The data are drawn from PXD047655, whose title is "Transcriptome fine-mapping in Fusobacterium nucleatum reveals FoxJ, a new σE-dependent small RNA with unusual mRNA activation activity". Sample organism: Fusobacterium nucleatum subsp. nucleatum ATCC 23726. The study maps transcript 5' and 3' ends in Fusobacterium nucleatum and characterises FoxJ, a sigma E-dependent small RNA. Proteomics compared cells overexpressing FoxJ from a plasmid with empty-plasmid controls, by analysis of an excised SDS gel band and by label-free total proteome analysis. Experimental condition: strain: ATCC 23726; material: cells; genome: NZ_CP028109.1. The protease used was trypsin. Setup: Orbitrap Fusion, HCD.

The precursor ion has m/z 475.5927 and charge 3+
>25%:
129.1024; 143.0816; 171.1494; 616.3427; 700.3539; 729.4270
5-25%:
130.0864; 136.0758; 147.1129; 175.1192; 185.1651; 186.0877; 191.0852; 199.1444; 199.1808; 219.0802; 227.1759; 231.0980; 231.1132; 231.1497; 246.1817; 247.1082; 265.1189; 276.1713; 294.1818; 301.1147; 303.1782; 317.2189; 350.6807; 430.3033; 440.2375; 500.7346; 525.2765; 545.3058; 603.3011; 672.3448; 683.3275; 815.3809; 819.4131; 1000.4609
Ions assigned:
ion	m/z
y1	175.1192
y2	303.1782
y3	440.2375
y4	603.3011
y5	700.3539
y5^2	350.6807
y6	815.3809
y8	1000.4609
y8^2	500.7346
b2	199.1444
y5-NH3	683.3275
a2	171.1494
internal GQ	186.0877
internal LL-CO	199.1808
internal LL	227.1759
internal GQD	301.1147
immonium Y	136.0758
Candidate: VVLLGQDPYHQR (prob. 0.99)
Modifications: none; Monoisotopic mass: 1423.7572 Da; Mass error: -0.6 ppm; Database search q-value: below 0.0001; From protein: Uracil-DNA glycosylase (ung, Q8R634); Neutral mass: 1423.756 Da